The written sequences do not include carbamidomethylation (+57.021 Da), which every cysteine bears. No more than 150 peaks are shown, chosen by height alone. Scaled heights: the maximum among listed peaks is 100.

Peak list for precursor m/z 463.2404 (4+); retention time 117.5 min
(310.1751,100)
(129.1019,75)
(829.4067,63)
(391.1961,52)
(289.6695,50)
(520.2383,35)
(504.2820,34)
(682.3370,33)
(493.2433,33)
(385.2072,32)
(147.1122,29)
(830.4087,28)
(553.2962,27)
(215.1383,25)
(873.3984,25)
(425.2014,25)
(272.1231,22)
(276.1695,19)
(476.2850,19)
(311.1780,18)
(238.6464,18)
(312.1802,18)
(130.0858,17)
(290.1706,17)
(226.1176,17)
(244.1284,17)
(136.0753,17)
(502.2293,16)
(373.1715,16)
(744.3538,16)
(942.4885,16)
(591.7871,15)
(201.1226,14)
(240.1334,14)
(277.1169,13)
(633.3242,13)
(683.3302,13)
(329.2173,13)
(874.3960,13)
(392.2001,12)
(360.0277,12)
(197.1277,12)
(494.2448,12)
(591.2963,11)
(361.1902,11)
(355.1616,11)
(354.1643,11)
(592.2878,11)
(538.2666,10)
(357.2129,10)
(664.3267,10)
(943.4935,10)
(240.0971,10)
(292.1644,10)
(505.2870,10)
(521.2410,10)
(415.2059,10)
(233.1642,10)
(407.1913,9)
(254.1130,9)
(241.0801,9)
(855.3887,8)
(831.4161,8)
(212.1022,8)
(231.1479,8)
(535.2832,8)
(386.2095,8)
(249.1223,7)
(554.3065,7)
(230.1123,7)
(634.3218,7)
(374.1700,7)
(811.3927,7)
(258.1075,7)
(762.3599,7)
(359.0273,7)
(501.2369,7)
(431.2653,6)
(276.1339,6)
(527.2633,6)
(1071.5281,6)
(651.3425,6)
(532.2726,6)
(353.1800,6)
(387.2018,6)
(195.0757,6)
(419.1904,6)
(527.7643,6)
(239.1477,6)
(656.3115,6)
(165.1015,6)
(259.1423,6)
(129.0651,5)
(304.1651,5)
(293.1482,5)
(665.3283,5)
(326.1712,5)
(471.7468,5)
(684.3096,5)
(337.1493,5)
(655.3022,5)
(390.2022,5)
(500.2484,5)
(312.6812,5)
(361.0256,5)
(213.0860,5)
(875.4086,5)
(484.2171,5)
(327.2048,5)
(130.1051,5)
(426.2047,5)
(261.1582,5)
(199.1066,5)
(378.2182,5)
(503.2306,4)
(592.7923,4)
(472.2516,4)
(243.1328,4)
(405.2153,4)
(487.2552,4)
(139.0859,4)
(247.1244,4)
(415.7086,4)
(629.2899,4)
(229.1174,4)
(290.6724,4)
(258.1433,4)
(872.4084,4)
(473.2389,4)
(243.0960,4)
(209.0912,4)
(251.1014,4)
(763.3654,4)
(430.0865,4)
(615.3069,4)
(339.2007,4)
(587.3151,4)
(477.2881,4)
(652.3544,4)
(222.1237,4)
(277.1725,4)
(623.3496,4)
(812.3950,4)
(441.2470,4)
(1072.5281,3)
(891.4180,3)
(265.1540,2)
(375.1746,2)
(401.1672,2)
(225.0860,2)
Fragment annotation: 147.1122 [y1], 310.1751 [y2], 425.2014 [y3], 553.2962 [y4], 682.3370 [y5], 829.4067 [y6], 415.2059 [y6^2], 942.4885 [y7], 471.7468 [y7^2], 1071.5281 [y8], 487.2552 [y11^3], 276.1695 [b2], 391.1961 [b3], 504.2820 [b4], 651.3425 [b5], 390.2022 [b6^2], 129.1019 [y1-H2O], 130.0858 [y1-NH3], 292.1644 [y2-H2O], 293.1482 [y2-NH3], 407.1913 [y3-H2O], 535.2832 [y4-H2O], 664.3267 [y5-H2O], 811.3927 [y6-H2O], 527.2633 [y8-H2O^2], 591.2963 [y9-H2O^2], 591.7871 [y9-NH3^2], 259.1423 [b2-NH3], 374.1700 [b3-NH3], 244.1284 [b4-NH3^2], 891.4180 [b7-NH3], 476.2850 [a4], 623.3496 [a5], 201.1226 [internal-DI-CO], 215.1383 [internal-EI-CO], 229.1174 [internal-DI], 230.1123 [internal-QE-CO], 233.1642 [internal-IF-CO], 240.0971 [internal-QE-H2O], 240.1334 [internal-EK-H2O], 243.1328 [internal-EI], 249.1223 [internal-FE-CO], 258.1075 [internal-QE], 258.1433 [internal-EK], 261.1582 [internal-IF], 276.1339 [internal-FQ], 277.1169 [internal-FE], 355.1616 [internal-EKD-H2O], 357.2129 [internal-KDI], 373.1715 [internal-EKD], 520.2383 [internal-FEKD], 136.0753 [imm(Y)], 130.1051 [y1-H2O+i], 277.1725 [b2+i], 311.1780 [y2+i], 375.1746 [b3-NH3+i], 392.2001 [b3+i], 415.7086 [y6^2+i], 426.2047 [y3+i], 472.2516 [y7^2+i], 477.2881 [a4+i], 505.2870 [b4+i], 521.2410 [internal-FEKD+i], 527.7643 [y8-H2O^2+i], 592.2878 [y9-NH3^2+i], 592.7923 [y9-NH3^2+2i], 665.3283 [y5-H2O+i], 812.3950 [y6-H2O+i], 830.4087 [y6+i], 831.4161 [y6+2i], 943.4935 [y7+i], 1072.5281 [y8+i]
Possible sequences: {"FKDIFQEIFEKDYK": "99%"}
Mods: none; Molecular formula: C89H128N18O25; Calculated monoisotopic mass: 1848.9298 Da; Matched intensity: 61%; Cleavages seen: 12 of 13; From protein: Isocitrate dehydrogenase [NADP] (MEDL_67662, A0A8S3VHW6); Protein's organism: Mytilus edulis; Neutral mass: 1848.932 Da; Order not shown by the fragments: F1-K2

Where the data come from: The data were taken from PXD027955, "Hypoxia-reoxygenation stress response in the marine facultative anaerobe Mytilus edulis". Taxon: Mytilus edulis. Sample conditions: material: digestive gland mitochondria; extract: phosphoprotein enrichment; treatment: hypoxia-reoxygenation (10 min anoxia, 15 min reoxygenation). Digestion of the proteins employed trypsin. Measured on Q Exactive.